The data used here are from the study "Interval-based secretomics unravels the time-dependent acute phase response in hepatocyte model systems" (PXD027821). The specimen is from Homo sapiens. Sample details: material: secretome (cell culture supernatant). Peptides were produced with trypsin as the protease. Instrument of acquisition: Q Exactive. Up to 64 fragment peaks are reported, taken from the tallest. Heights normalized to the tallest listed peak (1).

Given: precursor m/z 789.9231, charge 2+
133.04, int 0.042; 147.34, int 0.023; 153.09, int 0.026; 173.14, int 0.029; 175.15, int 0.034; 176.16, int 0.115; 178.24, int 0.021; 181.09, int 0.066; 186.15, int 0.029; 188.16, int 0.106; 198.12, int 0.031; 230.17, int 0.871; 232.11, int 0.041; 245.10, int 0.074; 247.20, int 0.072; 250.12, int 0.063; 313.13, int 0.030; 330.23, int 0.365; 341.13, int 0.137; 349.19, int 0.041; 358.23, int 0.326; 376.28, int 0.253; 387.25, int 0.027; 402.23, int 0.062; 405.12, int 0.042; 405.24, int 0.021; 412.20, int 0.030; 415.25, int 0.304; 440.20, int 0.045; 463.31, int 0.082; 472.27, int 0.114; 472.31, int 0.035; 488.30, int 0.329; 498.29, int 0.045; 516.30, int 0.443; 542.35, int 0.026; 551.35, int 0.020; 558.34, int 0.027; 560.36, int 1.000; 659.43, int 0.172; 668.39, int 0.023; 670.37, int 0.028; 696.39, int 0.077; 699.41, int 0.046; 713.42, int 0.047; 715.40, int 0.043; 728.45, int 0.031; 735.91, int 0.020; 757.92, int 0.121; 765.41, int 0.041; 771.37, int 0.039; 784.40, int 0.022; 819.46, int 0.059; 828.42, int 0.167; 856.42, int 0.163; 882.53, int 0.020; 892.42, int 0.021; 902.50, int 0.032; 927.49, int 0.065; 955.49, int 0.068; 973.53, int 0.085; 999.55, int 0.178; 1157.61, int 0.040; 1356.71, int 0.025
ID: [TMT6plex]-QGTPM[Oxidation]C[Carbamidomethyl]VPSK[TMT6plex]
Match probability: 0.99
Elemental formula: C61[13C]8H117N15[15N]2O20S2
Matched intensity: 71%
Cleavages seen: 8 of 9
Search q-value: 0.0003
Organism: Homo sapiens
Residues whose order the peaks leave open: P4-M5
What each peak is: 230.17 whole tag | 245.10 PM[Oxidation] internal | 330.23 a_1 | 358.23 b_1 | 376.28 y_1 | 387.25 a_2 | 405.12 PM[Oxidation]C[Carbamidomethyl] internal | 415.25 b_2 | 463.31 y_2 | 488.30 a_3 | 498.29 b_3-H2O | 516.30 b_3 | 542.35 y_3-H2O | 560.36 y_3 | 659.43 y_4 | 696.39 b_5-CH4SO | 757.92 parent-CH4SO(2+) | 819.46 y_5 | 856.42 b_6-CH4SO | 902.50 y_6-CH4SO | 955.49 b_7-CH4SO | 999.55 y_7-CH4SO